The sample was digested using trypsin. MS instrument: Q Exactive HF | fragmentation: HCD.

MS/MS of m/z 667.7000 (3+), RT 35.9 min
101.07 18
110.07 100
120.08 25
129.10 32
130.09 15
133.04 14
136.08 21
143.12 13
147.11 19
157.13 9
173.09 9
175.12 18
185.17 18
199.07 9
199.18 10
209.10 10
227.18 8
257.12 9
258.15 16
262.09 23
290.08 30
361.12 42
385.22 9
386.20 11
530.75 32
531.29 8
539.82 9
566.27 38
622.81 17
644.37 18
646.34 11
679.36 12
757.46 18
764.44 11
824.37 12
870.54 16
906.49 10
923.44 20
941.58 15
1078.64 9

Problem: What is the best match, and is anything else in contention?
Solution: C[+57.0215]EAIHNVVHAIILQQQK (0.99)

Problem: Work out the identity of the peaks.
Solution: 147.11 y(1)+, 531.29 y(4)+, 644.37 y(5)+, 757.46 y(6)+, 870.54 y(7)+, 941.58 y(8)+, 1078.64 y(9)+, 539.82 y(9)++, 764.44 y(13)++, 290.08 b(2)+, 361.12 b(3)+, 824.37 b(7)+, 923.44 b(8)+, 530.75 b(9)++, 566.27 b(10)++, 622.81 b(11)++, 679.36 b(12)++, 129.10 y(1)-H2O+, 130.09 y(1)-NH3+, 258.15 y(2)-NH3+, 385.22 y(3)-H2O+, 386.20 y(3)-NH3+, 133.04 a(1)+, 262.09 a(2)+, 199.18 II-CO internal, 209.10 HA internal, 227.18 II internal, 257.12 QQ internal, 101.07 imm Q, 110.07 imm H

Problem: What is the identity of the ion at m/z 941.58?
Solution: The peak at m/z 941.58 is assigned to y(8)+, which represents the last 8 residues (AIILQQQK), charge 1+.

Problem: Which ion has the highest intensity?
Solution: Peak m/z 110.07 -> imm H: the immonium ion of histidine.